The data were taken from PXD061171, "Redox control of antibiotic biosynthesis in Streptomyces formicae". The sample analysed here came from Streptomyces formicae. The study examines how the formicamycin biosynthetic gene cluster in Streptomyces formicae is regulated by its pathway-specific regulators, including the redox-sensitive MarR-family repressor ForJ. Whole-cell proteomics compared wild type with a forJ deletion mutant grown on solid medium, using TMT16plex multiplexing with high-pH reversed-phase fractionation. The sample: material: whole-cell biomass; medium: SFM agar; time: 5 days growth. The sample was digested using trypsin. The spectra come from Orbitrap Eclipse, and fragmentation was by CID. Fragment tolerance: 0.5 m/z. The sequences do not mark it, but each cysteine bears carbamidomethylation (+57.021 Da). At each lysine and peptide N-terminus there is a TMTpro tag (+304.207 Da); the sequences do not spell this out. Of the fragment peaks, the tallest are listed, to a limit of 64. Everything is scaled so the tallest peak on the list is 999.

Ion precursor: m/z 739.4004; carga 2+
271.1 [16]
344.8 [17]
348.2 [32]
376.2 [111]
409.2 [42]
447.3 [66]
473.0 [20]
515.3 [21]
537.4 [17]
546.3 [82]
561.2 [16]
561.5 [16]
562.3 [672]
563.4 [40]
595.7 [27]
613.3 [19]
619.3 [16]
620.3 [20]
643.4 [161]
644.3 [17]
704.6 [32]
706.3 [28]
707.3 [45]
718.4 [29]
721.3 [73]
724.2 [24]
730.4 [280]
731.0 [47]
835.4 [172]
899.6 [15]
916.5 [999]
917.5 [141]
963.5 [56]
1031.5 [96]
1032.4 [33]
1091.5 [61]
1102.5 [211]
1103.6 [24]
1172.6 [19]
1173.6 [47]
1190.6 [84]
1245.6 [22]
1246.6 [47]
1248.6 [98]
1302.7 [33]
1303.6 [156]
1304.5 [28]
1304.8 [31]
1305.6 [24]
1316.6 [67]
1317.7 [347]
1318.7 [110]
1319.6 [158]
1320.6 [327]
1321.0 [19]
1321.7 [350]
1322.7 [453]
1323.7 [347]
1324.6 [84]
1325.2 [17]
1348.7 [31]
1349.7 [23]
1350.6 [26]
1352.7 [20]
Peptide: AADGSEQQVIR, 0.99
Mods: only the fixed ones
Elemental formula: C55[13C]7H105N17[15N]2O22
Theoretical neutral mass: 1476.7857 Da
Mass error: +0.4 ppm
Share of listed intensity explained: 53%
Bonds covered: 9 of 10
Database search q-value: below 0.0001
From protein: Nucleic acid/nucleotide deaminase of polymorphic system toxin (KY5_3319c, A0A291QA14)
Position in protein: 633-643
Neutral mass: 1476.786 Da
Residues whose order the peaks leave open: G4-S5
Ion assignments: {"a_1": 348.2, "b_1": 376.2, "b_2": 447.3, "y_4": 515.3, "b_3": 562.3, "b_3 isotope": 563.4, "y_5": 643.4, "y_5 isotope": 644.3, "b_5": 706.3, "prec-H2O++": 730.4, "b_6": 835.4, "y_8": 916.5, "y_8 isotope": 917.5, "b_7": 963.5, "y_9": 1031.5, "y_9 isotope": 1032.4, "b_8": 1091.5, "y_10": 1102.5, "y_10 isotope": 1103.6, "b_9-H2O": 1172.6, "b_9-NH3": 1173.6, "b_9": 1190.6, "b_10": 1303.6, "b_10 isotope": 1304.5}